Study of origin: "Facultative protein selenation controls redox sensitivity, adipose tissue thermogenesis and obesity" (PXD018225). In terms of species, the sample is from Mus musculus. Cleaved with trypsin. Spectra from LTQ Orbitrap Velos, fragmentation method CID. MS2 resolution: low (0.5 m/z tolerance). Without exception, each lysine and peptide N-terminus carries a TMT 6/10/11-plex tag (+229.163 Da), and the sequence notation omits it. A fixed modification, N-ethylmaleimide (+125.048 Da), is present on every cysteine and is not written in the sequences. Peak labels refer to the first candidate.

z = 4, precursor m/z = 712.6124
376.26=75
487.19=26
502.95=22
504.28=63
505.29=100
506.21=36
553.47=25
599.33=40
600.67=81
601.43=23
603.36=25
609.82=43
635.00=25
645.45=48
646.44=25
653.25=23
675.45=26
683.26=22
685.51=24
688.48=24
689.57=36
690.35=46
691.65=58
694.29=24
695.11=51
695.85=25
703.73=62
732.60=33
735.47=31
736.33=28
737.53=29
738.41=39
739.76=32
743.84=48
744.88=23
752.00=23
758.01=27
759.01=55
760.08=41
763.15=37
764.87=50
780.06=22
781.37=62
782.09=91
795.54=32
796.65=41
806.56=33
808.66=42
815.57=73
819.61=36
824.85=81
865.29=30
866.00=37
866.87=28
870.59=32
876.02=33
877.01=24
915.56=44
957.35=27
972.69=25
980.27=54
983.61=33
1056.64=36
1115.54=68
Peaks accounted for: y1+ +K 376.26; y2+ +E 505.29; y4+ +GL 675.45; y5+ +G 732.60; y11++ 780.06; b7++ 502.95; b8++ +T 553.47; b10++ +IA 645.45; b12++ +NL 759.01; b18++ 1115.54; y12++ or b13++ 815.57; y2+ iso1 506.21
Peptide: MAEDQAETIANLIEECGGLEK
Probability: 0.90
PTMs: only the fixed ones; Formula: C115[13C]8H201N27[15N]2O43S2; Error: +4.3 ppm; Share of listed intensity explained: 23%; Bonds covered: 9 of 20; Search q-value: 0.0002; Protein: Importin subunit alpha-3 (Kpna4, O35343); Order not fixed by the main ion series: M1-E7, I9-A10, N11-L12, I13-C16